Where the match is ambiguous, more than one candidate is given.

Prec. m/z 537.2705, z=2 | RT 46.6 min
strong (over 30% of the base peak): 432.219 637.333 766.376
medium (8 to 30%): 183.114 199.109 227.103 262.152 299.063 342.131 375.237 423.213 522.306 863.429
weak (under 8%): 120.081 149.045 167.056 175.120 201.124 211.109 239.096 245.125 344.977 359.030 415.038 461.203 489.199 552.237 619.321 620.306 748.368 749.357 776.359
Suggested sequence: [Gln->pyro-Glu]-QVPEDFISR
Chance of being right: 99%
Mods: cyclisation to pyroglutamate on the N-terminus
Molecular formula: C48H72N12O16
Theoretical neutral mass: 1072.5189 Da
Share of listed intensity explained: 88%
Source protein: GATOR1 complex protein NPRL2 (NPRL2, Q8WTW4)
Residues: 26-34
Organism: Homo sapiens
Neutral mass: 1072.526 Da
Residues the ladder does not order: Q1-V2
Peak assignments: immonium F 120.081, y1 175.120, a2 183.114, internal-PE-CO 199.109, internal-IS 201.124, b2 211.109, internal-PE 227.103, y2-NH3 245.125, y2 262.152, internal-PED 342.131, y3 375.237, y7-H2O 2+ 423.213, y7 2+ 432.219, internal-PEDF 489.199, y4 522.306, b5 552.237, y5-H2O 619.321, y5-NH3 620.306, y5 637.333, y6-H2O 748.368, y6 766.376, y7 863.429

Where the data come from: The sample was sourced from Homo sapiens. These are HCD spectra.